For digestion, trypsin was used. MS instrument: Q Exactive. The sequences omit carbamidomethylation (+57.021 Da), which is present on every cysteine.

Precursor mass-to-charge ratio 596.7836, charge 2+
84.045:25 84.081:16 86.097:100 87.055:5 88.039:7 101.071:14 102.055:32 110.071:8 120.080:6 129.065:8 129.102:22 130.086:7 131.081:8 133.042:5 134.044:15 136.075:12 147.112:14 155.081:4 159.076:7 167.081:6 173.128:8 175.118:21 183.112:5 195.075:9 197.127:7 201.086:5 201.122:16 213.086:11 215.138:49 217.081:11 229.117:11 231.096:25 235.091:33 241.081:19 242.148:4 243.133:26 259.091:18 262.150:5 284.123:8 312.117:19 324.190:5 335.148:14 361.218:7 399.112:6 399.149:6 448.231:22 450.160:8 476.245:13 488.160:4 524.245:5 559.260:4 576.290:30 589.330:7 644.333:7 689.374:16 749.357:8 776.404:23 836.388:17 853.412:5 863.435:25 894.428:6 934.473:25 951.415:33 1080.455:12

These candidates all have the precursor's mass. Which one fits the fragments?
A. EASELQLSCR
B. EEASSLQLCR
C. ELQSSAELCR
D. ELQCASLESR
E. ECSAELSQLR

B, EEASSLQLCR.

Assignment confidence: 99%
Peak labels:
Imm-E-H2O	84.05
Imm-L/I	86.10
Imm-Q	101.07
a(1)	102.06
internal-AS-CO	131.08
Imm-C(cam)	133.04
internal-AS	159.08
internal-SL-CO	173.13
y(1)	175.12
internal-SL-H2O	183.11
internal-EA	201.09
internal-SL	201.12
a(2)	231.10
b(2)-H2O	241.08
internal-LQ	242.15
b(2)	259.09
b(3)-H2O	312.12
y(2)	335.15
b(4)-H2O	399.15
y(3)	448.23
y(4)-NH3	559.26
y(4)	576.29
y(5)	689.37
y(6)	776.40
y(7)	863.44
y(8)	934.47
Probable second peptide in the scan: IEDSCIDVSR [z=2] - b(2) 243.13, y(2) 262.15, y(3) 361.22, y(4) 476.25, y(5) 589.33, y(6) 749.36, y(7) 836.39, y(8) 951.42, y(9) 1080.46